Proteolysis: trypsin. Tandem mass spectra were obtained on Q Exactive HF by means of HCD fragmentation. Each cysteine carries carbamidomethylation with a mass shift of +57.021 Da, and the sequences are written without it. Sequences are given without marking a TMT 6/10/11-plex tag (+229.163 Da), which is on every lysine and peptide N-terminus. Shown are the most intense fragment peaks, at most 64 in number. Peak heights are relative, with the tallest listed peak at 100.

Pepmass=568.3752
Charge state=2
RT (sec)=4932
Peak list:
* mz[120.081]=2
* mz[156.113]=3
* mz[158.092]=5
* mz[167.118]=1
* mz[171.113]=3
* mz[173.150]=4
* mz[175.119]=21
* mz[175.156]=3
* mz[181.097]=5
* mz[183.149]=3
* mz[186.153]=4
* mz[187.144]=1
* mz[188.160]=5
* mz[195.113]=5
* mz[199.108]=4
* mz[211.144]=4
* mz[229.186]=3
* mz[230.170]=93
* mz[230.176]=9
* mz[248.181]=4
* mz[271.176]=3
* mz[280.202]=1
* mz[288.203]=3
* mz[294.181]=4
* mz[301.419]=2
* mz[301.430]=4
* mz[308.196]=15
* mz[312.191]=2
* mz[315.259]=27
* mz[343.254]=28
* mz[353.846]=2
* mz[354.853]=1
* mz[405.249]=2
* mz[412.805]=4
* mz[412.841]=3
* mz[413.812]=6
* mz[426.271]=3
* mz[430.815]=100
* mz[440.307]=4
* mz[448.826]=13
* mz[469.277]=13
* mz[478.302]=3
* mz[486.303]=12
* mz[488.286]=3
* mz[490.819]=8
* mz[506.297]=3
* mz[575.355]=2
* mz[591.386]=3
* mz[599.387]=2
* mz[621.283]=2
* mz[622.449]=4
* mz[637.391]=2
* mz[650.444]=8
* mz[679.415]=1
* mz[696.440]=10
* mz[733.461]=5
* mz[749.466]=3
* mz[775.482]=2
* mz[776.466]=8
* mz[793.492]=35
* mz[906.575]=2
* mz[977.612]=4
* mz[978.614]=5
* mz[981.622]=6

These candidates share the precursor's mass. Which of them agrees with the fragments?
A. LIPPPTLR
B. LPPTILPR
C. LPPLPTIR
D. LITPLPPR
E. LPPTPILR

C, which is LPPLPTIR.

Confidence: confident
Ion assignments: 158.09 y1-NH3, 175.12 y1, 230.17 intact tag, 271.18 y2-NH3, 288.20 y2, 294.18 int LPT-H2O, 308.20 int PPL, 312.19 int LPT, 315.26 a1, 343.25 b1, 405.25 int PPLP, 440.31 b2, 469.28 y4-NH3, 486.30 y4, 506.30 int PPLPT, 599.39 y5, 622.45 a4, 650.44 b4, 679.42 y6-NH3, 696.44 y6, 775.48 y7-H2O, 776.47 y7-NH3, 793.49 y7